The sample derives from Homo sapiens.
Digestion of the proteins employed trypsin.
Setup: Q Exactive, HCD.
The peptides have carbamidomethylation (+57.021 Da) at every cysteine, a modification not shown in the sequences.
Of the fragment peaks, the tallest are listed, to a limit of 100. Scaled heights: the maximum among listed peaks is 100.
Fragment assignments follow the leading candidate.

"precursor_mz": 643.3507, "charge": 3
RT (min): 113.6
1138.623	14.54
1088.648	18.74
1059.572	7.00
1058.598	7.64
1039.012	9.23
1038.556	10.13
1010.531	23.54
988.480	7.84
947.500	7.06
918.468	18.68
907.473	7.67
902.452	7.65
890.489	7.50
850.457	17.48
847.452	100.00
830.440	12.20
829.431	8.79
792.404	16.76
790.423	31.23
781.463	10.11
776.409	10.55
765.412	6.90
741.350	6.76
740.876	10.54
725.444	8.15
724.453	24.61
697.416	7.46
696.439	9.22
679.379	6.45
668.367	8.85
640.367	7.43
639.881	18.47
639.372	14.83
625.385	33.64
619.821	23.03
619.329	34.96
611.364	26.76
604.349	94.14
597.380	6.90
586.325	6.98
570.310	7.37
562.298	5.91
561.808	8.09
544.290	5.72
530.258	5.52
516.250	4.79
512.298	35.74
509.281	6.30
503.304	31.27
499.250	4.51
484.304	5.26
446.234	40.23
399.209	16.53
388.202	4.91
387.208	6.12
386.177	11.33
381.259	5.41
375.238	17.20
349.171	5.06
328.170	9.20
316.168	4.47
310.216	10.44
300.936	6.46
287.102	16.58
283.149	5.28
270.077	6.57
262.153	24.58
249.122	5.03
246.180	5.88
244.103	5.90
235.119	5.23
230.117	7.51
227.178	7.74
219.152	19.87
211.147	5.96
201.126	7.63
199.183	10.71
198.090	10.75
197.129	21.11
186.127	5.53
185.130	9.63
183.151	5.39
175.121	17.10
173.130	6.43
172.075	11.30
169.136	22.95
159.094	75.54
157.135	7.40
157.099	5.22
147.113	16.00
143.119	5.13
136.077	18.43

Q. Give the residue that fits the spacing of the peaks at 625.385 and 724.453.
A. Gap: 99.068 | Match: valine (V) | Residue mass: 99.068

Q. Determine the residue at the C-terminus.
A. Arginine (R).

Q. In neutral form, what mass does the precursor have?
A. A neutral mass of 1927.030 Da follows from (m/z − 1.00728) × 3.

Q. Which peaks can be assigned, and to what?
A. y1 +R at 175.121; y2 +S at 262.153; y3 +I at 375.238; y4 +Q at 503.304; y5 +T at 604.349; y6 +W at 790.423; y7 +G at 847.452; b2 +IP at 211.147; b3 +V at 310.216; b5 +MA at 512.298; b6 +L at 625.385; b7 +V at 724.453; b8 +G at 781.463; b10 +ND at 1010.531; b12 +AG at 1138.623; y5-H2O at 586.325; y6-NH3^2 at 387.208; y7-H2O at 829.431; y7-NH3 at 830.440; y16-H2O^2 at 850.457; a2 at 183.151; a5 at 484.304; int VG at 157.099; int AL-CO at 157.135; int PV-CO at 169.136; int GN at 172.075; int IS-CO at 173.130; int AL at 185.130; int PV at 197.129; int IS at 201.126; int TQ at 230.117; int GND at 287.102; int PVM at 328.170; int PVMA at 399.209; int PVMALV at 611.364; W immonium at 159.094

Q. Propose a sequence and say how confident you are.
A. IPVMALVGNDAGWTQISR (confident)

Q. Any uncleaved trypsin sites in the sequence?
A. The peptide contains none.

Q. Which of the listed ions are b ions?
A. b2, b3, b5, b6, b7, b8, b10 and b12.

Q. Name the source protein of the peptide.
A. 2-hydroxyacyl-CoA lyase 2 (ILVBL, A1L0T0), residues 539 to 556.

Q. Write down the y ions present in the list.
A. y1, y2, y3, y4, y5, y6 and y7.